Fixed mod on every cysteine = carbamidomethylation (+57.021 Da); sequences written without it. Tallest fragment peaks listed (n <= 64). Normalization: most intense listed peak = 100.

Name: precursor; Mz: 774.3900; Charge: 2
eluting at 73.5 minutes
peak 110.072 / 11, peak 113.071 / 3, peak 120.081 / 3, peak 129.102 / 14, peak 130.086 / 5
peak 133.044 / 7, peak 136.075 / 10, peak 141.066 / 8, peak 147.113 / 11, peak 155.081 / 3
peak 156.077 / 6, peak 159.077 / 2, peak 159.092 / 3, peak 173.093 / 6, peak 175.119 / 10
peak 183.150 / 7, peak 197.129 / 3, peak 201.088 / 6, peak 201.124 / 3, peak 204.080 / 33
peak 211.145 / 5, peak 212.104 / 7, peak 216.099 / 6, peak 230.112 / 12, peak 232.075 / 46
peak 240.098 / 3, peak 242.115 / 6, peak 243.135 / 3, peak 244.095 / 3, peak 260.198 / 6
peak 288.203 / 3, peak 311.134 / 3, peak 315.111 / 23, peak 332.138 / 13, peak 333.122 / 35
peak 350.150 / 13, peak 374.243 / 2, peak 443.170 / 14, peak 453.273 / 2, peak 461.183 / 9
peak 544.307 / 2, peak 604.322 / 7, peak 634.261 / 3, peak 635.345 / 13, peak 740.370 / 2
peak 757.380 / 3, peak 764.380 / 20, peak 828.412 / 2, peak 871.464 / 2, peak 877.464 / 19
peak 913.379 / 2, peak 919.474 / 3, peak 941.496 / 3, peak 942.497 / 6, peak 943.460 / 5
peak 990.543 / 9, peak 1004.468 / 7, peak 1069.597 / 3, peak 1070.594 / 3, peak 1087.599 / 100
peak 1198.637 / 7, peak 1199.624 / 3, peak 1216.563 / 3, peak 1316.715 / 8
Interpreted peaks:
  1087.60 y10
  232.08 b2
  333.12 b3
  204.08 a2
  315.11 b3-H2O
  764.38 y7
  877.46 y8
  443.17 b4-H2O
  129.10 y1-H2O
  635.35 y6
  230.11 internal TQ
  147.11 y1
  990.54 y9
  461.18 b4
  1316.72 y12
  133.04 a1
  1198.64 y11-NH3
  212.10 internal TQ-H2O
  183.15 internal PI-CO
  173.09 internal AT
  260.20 y2
  211.15 internal PI
  130.09 y1-NH3
  1070.59 y10-NH3
  243.14 internal IE
  1069.60 y10-H2O
  155.08 internal AT-H2O
  453.27 internal PIIE
  544.31 y10(2+)
  374.24 y3
Top candidate: CATQPIIESSSNIK, 99%
PTMs: only the fixed ones
Monoisotopic mass: 1546.7661 Da
Precursor mass error: -0.4 ppm
Share of listed intensity explained: 72%
Backbone bonds with an ion: 10 of 13
From protein: Protein XRP2 (RP2, O75695)
Residues: 131-144
Organism: Homo sapiens
Observed mass: 1546.765 Da
Order taken from the database: C1-A2

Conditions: The biological material was derived from Homo sapiens. Experimental condition: strain: OVISE; material: cultured cells; genotype: ARID1A mutant with tet-inducible wild-type ARID1A; treatment: doxycycline (ARID1A induction); dose: 1 µg/ml; time: 96 h; medium: RPMI 1640 with 10% fetal calf serum. Fragmentation technique: HCD.